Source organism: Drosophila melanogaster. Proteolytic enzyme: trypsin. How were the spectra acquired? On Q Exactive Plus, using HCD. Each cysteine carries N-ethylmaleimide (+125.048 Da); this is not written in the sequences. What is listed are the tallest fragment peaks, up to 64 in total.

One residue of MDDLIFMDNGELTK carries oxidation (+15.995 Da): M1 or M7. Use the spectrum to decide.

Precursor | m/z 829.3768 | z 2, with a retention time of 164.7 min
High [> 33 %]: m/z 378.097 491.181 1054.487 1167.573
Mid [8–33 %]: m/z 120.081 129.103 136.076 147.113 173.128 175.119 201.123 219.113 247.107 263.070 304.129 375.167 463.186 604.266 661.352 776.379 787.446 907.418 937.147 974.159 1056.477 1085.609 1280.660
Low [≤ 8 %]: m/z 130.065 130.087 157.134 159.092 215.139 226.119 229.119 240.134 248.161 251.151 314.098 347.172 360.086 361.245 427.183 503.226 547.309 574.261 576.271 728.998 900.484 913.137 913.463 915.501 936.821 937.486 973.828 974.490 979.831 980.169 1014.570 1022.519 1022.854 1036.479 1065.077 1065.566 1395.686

site: M1 | peptide: M[+15.9949]DDLIFMDNGELTK. Localization to M1 is in line with b(3) at 378.097, b(4) at 491.181 and y(9) at 1054.487; localization to M7 is not.

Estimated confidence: 0.99
Labelled peaks: 120.081 [Imm-F], 129.103 [y(1)-18], 130.087 [y(1)-17], 147.113 [y(1)], 201.123 [DL-28 internal], 215.139 [LT internal], 229.119 [DL internal], 248.161 [y(2)], 263.070 [b(2)], 314.098 [b(3)-64], 360.086 [b(3)-18], 361.245 [y(3)], 378.097 [b(3)], 427.183 [b(4)-64], 463.186 [a(4)], 491.181 [b(4)], 547.309 [y(5)], 576.271 [a(5)], 604.266 [b(5)], 661.352 [y(6)], 776.379 [y(7)], 907.418 [y(8)], 1036.479 [y(9)-18], 1054.487 [y(9)], 1167.573 [y(10)], 1280.660 [y(11)], 1395.686 [y(12)]